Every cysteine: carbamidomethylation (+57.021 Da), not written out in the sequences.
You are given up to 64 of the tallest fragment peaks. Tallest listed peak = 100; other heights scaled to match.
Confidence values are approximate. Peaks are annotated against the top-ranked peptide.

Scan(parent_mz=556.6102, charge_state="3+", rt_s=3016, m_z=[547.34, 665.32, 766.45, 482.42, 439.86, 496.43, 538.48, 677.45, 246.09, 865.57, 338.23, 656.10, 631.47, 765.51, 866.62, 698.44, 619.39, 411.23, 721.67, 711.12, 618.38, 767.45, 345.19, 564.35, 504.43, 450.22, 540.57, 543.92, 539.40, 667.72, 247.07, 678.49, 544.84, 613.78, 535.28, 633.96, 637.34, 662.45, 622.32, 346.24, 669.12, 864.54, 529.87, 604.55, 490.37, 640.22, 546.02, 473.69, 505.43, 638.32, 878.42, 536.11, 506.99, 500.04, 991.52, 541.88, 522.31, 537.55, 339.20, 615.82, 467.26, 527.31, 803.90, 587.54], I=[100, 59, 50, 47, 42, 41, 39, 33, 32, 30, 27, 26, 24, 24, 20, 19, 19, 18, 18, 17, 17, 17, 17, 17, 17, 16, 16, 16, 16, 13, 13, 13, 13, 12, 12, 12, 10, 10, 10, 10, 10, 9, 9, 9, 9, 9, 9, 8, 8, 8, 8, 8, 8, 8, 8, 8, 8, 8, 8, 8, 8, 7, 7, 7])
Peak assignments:
y5: 564.35
y6: 677.45
y11^2+: 631.47
y12^3+: 467.26
b7^2+: 411.23
b8: 878.42
b8^2+: 439.86
b9: 991.52
b9^2+: 496.43
b11-18^2+: 587.54
y6 13C: 678.49
Matches:
1. (-17.03)-QASHREEGILSCIGK (confidence 0.90)
Modified residues: cyclisation to pyroglutamate on the N-terminus
Chemical formula: C69H114N22O24S
Monoisotopic mass: 1666.8097 Da
Precursor error: -0.6 ppm
Share of listed intensity explained: 19%
Cleavages seen: 6 of 14
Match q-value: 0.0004
Protein match: Titin (Ttn, A2ASS6)
Protein's organism: Mus musculus
Precursor neutral mass: 1666.809 Da

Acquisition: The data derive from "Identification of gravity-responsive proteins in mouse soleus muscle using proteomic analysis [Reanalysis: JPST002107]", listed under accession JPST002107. organism=Mus musculus. Enzyme used for proteolysis: trypsin. MS/MS on LTQ Orbitrap Elite, fragmentation by CID. Low-resolution MS/MS; allow 0.5 m/z on fragment masses.